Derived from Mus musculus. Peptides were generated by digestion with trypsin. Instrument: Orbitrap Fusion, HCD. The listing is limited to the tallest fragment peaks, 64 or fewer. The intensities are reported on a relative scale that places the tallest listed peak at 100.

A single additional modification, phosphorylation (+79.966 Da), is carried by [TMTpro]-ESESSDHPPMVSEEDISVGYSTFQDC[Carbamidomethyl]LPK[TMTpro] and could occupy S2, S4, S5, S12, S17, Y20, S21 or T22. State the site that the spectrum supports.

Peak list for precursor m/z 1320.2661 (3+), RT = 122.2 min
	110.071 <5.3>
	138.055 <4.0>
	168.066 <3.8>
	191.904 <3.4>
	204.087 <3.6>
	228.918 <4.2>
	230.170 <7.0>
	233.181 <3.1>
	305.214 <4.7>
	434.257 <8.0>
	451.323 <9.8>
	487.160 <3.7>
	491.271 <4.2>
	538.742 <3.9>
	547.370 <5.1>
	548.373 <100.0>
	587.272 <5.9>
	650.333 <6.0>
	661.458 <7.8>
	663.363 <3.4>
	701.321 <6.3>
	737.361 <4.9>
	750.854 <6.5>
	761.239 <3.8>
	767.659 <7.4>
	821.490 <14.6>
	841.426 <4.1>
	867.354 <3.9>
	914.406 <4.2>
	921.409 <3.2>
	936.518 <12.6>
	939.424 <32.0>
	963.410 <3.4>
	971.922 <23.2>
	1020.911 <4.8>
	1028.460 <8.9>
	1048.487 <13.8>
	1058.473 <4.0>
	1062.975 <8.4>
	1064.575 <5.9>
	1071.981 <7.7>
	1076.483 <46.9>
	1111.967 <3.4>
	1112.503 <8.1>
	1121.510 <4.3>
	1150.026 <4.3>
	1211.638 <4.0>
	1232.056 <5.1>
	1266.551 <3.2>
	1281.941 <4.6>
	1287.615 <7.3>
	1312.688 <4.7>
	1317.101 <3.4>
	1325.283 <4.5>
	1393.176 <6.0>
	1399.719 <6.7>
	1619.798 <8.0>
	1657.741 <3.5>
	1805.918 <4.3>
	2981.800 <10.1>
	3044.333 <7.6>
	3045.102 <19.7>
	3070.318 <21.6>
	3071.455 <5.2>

The modification sits at S12, so the peptide is [TMTpro]-ESESSDHPPMVS[Phospho]EEDISVGYSTFQDC[Carbamidomethyl]LPK[TMTpro]. The observation of b15^2 at 1020.911 and y13 at 1805.918 is consistent with S12 and inconsistent with S17. Ion evidence (b11^2 at 750.854, b6 at 939.424 and b7 at 1076.483) fits S12, not S5. The assignment to S12 agrees with b11^2 at 750.854, b6 at 939.424 and b7 at 1076.483, while the assignment to S4 does not.

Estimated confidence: secure
What each peak is:
| m/z | ion |
|---|---|
| 110.071 | imm. H |
| 305.214 | whole tag |
| 434.257 | b1 |
| 451.323 | y1 |
| 538.742 | b7^2 |
| 548.373 | y2 |
| 587.272 | b8^2 |
| 650.333 | b3 |
| 661.458 | y3 |
| 701.321 | b10^2 |
| 737.361 | b4 |
| 750.854 | b11^2 |
| 821.490 | y4 |
| 914.406 | b14-98^2 |
| 921.409 | b6-18 |
| 936.518 | y5 |
| 939.424 | b6 |
| 971.922 | b15-98^2 |
| 1020.911 | b15^2 |
| 1028.460 | b16-98^2 |
| 1048.487 | a7 |
| 1058.473 | b7-18 |
| 1064.575 | y6 |
| 1071.981 | b17-98^2 |
| 1076.483 | b7 |
| 1111.967 | b17-18^2 |
| 1121.510 | b18-98^2 |
| 1150.026 | b19-98^2 |
| 1211.638 | y7 |
| 1287.615 | parent-98^3 |
| 1312.688 | y8 |
| 1393.176 | y22-98^2 |
| 1399.719 | y9 |
| 1619.798 | y11 |
| 1805.918 | y13 |